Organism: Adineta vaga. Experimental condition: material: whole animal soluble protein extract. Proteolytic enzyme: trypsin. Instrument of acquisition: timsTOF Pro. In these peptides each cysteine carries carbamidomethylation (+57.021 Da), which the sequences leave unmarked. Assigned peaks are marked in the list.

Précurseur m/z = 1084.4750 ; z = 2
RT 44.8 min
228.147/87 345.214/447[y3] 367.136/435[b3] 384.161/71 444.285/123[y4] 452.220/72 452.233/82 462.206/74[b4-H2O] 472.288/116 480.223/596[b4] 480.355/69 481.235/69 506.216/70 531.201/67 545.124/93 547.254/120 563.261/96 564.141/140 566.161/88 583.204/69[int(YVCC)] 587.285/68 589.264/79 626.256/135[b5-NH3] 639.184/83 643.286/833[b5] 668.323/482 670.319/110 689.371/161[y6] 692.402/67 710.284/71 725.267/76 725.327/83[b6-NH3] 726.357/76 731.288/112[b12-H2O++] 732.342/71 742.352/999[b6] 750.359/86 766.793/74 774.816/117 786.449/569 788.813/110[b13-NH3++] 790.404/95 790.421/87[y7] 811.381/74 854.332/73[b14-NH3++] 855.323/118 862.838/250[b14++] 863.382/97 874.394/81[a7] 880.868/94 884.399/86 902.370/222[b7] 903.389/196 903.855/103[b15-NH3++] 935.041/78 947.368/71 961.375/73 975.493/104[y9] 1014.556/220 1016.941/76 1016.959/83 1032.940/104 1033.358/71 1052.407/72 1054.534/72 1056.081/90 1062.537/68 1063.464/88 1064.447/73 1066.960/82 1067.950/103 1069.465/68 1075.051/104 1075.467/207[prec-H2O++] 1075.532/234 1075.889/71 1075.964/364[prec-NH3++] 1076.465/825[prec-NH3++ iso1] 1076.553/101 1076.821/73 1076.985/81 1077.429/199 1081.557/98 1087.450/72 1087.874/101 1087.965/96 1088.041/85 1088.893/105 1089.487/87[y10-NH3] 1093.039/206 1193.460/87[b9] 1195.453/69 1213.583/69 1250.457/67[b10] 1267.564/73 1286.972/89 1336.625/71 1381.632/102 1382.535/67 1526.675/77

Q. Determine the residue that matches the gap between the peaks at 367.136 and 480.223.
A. The gap equals 113.087 and corresponds to leucine or isoleucine (L/I), which has a residue mass of 113.084.

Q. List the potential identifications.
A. HNDIYVCCMGQTNMVTPK (high)

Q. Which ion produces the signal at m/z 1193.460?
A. The m/z 1193.460 peak is b9, meaning the first 9 residues (HNDIYVCCM), charge 1+.

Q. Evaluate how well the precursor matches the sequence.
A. Referenced to the computed m/z of 1084.4732, the error is +1.6 ppm.

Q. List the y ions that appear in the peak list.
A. y3, y4, y6, y7 and y9.

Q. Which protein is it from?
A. DUF4200 domain-containing protein (XAT740_LOCUS7468, A0A813YV36, Adineta ricciae), residues 329 to 346 (shared; other genes: 7).